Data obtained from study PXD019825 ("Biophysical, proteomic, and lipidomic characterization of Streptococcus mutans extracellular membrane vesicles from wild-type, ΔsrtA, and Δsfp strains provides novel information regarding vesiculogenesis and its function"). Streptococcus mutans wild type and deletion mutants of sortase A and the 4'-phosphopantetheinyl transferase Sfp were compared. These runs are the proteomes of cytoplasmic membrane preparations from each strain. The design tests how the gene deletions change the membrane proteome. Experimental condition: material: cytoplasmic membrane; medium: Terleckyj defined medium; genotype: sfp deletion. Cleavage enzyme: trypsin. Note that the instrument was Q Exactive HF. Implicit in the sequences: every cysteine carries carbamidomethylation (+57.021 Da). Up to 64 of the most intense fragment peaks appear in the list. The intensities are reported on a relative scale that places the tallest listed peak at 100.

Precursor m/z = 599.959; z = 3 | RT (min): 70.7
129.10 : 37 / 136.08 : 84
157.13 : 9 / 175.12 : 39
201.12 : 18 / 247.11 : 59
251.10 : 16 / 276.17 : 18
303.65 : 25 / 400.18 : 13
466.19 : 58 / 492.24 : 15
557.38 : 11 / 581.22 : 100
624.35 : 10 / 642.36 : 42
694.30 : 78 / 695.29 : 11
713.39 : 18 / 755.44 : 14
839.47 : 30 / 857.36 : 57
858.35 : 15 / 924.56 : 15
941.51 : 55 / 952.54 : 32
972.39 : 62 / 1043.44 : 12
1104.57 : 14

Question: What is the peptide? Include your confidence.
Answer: RKEIDLADYLDMCR - secure, 99%

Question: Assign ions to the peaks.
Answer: 581.22 = y4, 136.08 = imm(Y), 694.30 = y5, 972.39 = y7, 466.19 = y3, 857.36 = y6, 941.51 = b8, 642.36 = b5, 175.12 = y1, 755.44 = b6, 1104.57 = b9, 1043.44 = y8, 624.35 = b5-H2O

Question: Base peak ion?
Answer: What appears at m/z 581.22 is y4, namely the last 4 residues (DMCR), charge 1+.